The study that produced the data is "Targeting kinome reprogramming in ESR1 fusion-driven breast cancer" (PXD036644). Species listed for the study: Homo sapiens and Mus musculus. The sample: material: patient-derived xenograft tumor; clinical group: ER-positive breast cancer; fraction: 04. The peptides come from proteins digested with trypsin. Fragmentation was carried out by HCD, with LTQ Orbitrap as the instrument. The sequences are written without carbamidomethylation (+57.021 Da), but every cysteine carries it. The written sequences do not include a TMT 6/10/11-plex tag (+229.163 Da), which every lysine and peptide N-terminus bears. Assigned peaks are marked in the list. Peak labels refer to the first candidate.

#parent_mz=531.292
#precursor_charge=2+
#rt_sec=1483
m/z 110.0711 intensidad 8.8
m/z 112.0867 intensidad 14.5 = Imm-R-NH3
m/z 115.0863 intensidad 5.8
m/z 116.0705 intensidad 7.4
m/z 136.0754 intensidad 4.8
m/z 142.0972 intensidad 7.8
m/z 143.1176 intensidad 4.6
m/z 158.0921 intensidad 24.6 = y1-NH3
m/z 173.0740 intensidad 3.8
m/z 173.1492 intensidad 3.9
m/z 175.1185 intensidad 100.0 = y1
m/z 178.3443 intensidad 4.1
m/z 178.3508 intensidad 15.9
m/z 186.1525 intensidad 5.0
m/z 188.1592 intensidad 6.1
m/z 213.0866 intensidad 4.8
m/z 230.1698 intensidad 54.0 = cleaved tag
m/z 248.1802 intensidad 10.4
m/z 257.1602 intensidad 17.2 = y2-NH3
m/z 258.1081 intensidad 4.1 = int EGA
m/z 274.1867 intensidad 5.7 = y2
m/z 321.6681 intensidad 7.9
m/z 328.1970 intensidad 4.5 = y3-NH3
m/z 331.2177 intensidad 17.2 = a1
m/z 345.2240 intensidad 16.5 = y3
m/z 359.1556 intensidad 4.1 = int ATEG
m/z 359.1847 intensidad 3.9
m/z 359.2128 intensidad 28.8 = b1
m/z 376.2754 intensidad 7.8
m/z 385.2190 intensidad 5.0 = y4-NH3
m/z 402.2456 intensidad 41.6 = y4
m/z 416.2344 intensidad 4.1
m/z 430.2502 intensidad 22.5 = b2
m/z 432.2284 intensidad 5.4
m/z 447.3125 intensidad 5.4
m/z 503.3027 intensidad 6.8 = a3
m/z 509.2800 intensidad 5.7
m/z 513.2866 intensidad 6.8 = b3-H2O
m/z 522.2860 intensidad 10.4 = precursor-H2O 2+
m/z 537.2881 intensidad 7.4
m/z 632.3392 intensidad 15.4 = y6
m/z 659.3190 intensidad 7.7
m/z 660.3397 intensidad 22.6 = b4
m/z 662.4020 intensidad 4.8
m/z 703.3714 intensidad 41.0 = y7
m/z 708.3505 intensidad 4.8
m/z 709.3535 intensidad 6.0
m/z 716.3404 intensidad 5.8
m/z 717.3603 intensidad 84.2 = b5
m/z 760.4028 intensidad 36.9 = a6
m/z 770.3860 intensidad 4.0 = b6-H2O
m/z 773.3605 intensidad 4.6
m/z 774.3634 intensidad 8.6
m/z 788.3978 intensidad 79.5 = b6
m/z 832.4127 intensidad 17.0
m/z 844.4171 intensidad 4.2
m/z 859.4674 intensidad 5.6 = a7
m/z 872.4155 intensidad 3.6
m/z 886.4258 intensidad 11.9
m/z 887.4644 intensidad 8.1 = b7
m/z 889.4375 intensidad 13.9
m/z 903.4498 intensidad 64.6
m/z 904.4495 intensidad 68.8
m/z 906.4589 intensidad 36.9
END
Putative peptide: EATEGAVR (almost certain)
Share of listed intensity explained: 63% | From protein: Trafficking protein particle complex 8 (Trappc8, A0A286YCX6) | Location: 1223-1230 | Order not fixed by the main ion series: T3-E4